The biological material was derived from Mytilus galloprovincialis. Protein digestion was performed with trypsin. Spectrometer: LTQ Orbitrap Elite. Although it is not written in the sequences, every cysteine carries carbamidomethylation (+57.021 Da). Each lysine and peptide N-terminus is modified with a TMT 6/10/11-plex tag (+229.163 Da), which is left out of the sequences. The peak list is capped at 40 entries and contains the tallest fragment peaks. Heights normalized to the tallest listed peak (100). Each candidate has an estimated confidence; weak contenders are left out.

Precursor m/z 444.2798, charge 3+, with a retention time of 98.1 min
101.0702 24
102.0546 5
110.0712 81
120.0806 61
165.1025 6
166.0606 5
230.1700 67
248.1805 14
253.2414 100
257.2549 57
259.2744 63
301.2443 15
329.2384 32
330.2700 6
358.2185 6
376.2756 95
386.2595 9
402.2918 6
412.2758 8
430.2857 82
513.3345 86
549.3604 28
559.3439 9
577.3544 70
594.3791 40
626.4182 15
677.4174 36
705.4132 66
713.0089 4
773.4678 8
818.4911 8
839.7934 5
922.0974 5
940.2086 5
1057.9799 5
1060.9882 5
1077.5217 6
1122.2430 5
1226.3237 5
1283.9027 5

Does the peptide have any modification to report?
None to report.

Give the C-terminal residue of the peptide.
That is lysine (K).

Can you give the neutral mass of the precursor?
Mass (neutral) 1329.818 Da, computed as (m/z − 1.00728) × 3.

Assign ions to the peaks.
376.2756 is y1 +K, 513.3345 is y2 +H, 626.4182 is y3 +I, 329.2384 is b1 +V, 430.2857 is b2 +T, 577.3544 is b3 +F, 705.4132 is b4 +Q, 818.4911 is b5 +I, 412.2758 is b2-H2O, 559.3439 is b3-H2O, 301.2443 is a1, 402.2918 is a2, 549.3604 is a3, 677.4174 is a4, 101.0702 is immonium Q, 110.0712 is immonium H, 120.0806 is immonium F, 230.1700 is intact tag

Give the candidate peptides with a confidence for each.
VTFQIHK
Confidence in the match: high, 99%

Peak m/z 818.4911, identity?
The ion b5 gives the peak at m/z 818.4911; it corresponds to the first 5 residues (VTFQI), charge 1+.

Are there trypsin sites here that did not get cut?
Missed sites: 0.

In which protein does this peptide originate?
C1q domain-containing protein (MGAL_10B056950, A0A8B6DEL9), residues 124 to 130 (other genes whose proteins hold it: 2).